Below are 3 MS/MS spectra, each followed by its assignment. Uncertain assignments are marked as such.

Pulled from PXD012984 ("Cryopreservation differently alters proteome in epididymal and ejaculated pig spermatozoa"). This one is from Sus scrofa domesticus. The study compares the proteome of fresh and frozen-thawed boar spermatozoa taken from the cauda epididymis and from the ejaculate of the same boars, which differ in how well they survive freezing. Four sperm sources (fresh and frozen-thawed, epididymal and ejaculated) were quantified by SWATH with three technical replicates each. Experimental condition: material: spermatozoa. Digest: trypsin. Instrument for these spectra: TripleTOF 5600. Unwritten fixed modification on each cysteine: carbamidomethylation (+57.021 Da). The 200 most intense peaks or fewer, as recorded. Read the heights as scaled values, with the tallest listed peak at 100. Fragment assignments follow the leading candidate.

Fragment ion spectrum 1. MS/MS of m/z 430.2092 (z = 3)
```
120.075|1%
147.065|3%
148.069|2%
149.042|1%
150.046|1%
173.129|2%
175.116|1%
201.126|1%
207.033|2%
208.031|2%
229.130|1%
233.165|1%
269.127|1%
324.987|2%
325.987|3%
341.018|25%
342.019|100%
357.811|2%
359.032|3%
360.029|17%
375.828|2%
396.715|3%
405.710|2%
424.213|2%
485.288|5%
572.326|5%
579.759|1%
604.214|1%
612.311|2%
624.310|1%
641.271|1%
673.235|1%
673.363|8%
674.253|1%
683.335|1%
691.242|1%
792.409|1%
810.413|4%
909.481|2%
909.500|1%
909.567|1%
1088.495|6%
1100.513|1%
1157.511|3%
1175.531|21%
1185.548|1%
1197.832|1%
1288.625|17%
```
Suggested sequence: no peptide assigned
Measured neutral mass: 1287.606 Da

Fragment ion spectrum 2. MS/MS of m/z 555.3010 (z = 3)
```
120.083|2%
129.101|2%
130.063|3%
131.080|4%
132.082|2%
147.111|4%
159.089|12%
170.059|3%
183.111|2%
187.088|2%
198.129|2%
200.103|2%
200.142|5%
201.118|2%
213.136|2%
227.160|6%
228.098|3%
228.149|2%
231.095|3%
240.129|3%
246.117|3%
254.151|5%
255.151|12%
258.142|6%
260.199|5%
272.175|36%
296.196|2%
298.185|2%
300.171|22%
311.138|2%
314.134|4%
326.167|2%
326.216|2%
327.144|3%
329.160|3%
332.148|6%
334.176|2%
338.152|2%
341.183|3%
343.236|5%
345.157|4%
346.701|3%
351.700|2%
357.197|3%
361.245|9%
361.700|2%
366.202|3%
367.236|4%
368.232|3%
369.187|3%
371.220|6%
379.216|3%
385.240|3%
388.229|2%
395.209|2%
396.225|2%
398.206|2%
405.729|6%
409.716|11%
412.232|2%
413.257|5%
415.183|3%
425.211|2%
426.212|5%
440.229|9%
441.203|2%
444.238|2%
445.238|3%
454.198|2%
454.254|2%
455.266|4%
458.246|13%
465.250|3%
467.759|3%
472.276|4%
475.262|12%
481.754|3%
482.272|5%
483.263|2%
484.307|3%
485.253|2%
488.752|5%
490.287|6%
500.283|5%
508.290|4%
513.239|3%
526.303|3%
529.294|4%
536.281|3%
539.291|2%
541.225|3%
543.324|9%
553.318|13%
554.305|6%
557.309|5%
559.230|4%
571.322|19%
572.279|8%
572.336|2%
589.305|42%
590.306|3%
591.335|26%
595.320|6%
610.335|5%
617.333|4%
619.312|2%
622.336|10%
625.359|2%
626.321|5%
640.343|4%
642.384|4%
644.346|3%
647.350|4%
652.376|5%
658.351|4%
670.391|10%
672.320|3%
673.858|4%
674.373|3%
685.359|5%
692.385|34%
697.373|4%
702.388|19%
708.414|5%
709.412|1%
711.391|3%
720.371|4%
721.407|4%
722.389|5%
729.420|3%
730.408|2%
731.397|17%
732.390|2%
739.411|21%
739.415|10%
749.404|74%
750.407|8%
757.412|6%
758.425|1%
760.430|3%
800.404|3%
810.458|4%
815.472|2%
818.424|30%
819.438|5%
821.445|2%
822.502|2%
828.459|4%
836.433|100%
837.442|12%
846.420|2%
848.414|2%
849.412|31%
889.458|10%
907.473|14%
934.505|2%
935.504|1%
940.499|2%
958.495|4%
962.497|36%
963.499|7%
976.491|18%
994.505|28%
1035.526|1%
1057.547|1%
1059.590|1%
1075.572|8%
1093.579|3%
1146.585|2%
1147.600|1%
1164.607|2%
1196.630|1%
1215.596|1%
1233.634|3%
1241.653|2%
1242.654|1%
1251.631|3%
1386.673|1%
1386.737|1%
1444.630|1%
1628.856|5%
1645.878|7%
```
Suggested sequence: not identified
Measured neutral mass: 1662.881 Da

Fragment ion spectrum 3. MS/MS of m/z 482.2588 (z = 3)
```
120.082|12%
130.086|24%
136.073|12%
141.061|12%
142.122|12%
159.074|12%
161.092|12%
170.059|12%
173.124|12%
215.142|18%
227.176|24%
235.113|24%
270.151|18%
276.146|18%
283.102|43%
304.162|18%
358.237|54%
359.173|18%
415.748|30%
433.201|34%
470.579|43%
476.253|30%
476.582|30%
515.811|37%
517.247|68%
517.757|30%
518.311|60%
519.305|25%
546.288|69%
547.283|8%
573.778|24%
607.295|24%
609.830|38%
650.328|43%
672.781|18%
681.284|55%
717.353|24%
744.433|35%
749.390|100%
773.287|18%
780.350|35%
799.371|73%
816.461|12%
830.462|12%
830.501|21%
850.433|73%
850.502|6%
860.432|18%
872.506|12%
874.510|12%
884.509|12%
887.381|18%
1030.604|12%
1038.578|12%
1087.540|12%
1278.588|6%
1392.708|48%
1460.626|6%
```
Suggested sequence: none found
Measured neutral mass: 1443.755 Da